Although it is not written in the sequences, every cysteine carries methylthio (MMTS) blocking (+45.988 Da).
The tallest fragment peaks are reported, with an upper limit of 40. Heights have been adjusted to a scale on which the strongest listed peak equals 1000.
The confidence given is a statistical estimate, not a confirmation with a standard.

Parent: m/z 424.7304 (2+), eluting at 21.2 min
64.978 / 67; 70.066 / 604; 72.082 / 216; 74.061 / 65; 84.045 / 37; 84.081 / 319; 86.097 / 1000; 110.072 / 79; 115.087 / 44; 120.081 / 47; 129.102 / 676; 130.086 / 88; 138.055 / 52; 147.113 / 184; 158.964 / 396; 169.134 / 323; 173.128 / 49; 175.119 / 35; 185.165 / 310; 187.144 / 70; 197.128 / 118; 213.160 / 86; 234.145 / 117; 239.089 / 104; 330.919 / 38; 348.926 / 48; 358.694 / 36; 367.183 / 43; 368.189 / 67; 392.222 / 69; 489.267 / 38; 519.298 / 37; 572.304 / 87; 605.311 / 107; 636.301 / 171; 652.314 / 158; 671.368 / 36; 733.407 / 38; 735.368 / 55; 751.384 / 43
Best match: IVM[Oxidation]EAAAK 0.99
Mods: oxidation on M3 | Calculated monoisotopic mass: 847.4473 Da | Intensity explained: 55% | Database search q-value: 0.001 | Measured neutral mass: 847.446 Da | Residues whose order the peaks leave open: E4-A7
Ions assigned:
mz,ion
72.08,immonium V
84.05,immonium E-H2O
84.08,immonium K-NH3
86.10,immonium L/I
129.10,y1-H2O+
130.09,y1-NH3+
147.11,y1+
185.17,a2+
213.16,b2+
368.19,y7++
489.27,y5+
572.30,y6-CH4SO+
636.30,y6+
671.37,y7-CH4SO+
735.37,y7+

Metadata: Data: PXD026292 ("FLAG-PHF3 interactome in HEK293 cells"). Taxonomy: Homo sapiens. Digestion protease: trypsin. For these measurements the instrument was Q Exactive and fragmentation was done by HCD.